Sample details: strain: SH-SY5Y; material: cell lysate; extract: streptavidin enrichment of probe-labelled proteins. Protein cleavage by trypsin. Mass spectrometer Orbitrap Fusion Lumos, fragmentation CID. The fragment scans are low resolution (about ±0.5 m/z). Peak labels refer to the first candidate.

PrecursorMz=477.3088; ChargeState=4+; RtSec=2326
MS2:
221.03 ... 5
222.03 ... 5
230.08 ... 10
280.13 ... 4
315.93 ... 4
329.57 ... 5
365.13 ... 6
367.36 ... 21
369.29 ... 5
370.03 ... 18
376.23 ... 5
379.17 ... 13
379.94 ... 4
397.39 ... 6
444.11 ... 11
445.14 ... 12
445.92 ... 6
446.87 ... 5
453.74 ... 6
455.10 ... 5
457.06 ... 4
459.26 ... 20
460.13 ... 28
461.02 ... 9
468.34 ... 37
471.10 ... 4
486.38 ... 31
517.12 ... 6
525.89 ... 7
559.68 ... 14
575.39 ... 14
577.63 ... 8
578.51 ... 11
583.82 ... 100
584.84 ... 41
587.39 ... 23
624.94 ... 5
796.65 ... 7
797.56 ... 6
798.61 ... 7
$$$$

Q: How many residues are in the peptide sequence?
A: Its length is 9 residues.

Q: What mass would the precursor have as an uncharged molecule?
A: Evaluating 4 × (m/z − 1.00728) gives 1905.206 Da.

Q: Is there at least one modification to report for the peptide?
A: Yes. The peptide carries the following: a TMT 6/10/11-plex tag on the N-terminus, a TMT 6/10/11-plex tag on K1, a TMT 6/10/11-plex tag on K8 and a TMT 6/10/11-plex tag on K9.

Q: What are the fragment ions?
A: 376.23 y1 +K(tmt) | 367.36 y2++ +K(tmt) | 468.34 y4++ +SD | 525.89 y5++ +D | 575.39 y6++ +V | 624.94 y7++ +V | 379.17 b3++ +(tmt)-K(tmt)AV | 486.38 b5++ +VD | 459.26 y4-H2O++ | 578.51 b7-H2O++ | 587.39 b1 or b7++

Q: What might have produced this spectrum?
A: (tmt)-K(tmt)AVVDSDK(tmt)K(tmt)
P(correct): 99%